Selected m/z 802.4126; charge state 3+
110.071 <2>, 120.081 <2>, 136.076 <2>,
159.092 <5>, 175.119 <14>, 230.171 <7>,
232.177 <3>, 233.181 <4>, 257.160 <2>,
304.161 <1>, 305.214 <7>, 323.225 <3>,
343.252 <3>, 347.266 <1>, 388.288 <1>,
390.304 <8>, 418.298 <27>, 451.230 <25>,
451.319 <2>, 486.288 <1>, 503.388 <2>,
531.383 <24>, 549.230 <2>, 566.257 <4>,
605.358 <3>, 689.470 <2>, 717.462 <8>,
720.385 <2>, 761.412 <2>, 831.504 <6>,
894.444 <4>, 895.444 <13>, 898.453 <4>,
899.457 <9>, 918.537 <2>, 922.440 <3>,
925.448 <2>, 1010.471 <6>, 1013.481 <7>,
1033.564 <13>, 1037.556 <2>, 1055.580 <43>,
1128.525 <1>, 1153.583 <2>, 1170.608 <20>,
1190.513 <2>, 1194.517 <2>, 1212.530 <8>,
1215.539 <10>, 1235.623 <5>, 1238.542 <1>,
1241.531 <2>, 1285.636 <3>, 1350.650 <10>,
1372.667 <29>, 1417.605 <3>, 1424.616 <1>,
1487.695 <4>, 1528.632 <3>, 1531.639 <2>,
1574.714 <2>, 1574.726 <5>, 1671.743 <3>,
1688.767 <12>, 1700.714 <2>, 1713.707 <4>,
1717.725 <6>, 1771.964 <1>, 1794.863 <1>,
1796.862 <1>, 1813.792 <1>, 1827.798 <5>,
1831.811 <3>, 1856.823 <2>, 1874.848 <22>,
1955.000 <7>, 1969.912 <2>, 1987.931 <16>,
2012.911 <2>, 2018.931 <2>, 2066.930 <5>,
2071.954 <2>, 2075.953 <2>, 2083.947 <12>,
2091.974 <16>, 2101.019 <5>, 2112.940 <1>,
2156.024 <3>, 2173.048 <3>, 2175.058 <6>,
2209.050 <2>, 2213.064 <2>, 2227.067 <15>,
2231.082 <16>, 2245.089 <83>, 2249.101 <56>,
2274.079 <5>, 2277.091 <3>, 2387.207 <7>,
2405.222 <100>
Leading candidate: (+304.21)-LIWNSDSDDGK(+304.21)DFER
Probability: 0.99
Could also be: n/a
Modified residues: a TMTpro tag on the N-terminus and a TMTpro tag on K11
Calculated monoisotopic mass: 2404.2156 Da
Explained intensity: 53%
Precursor neutral mass: 2404.216 Da
Residues the ladder does not order: G10-K11
Peak identities: immonium F = 120.081 | immonium W = 159.092 | y1 = 175.119 | y2 = 304.161 | cleaved tag = 305.214 | a1 = 390.304 | b1 = 418.298 | y3 = 451.230 | a2 = 503.388 | b2 = 531.383 | y4-NH3 = 549.230 | y4 = 566.257 | int. DGK(+304.21) = 605.358 | a3 = 689.470 | b3 = 717.462 | int. DDGK(+304.21) = 720.385 | b4 = 831.504 | b5 = 918.537 | b6 = 1033.564 | y6 = 1055.580 | y7-NH3 = 1153.583 | y7 = 1170.608 | b8 = 1235.623 | y8 = 1285.636 | b9 = 1350.650 | y9 = 1372.667 | y10 = 1487.695 | y11 = 1574.726 | y12-NH3 = 1671.743 | y12 = 1688.767 | y13-H2O = 1856.823 | y13 = 1874.848 | b12 = 1955.000 | y14-H2O = 1969.912 | y14 = 1987.931 | prec = 2405.222

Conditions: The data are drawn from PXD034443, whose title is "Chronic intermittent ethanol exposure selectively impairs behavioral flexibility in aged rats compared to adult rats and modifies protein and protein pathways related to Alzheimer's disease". Biological source: Rattus norvegicus. Conditions of this sample: material: hippocampus; time: aged (70 weeks old at start); tmt mix: ethanol gavage and water gavage rats; fraction: 2. Proteolysis: trypsin. The experiment used Q Exactive HF as its mass spectrometer.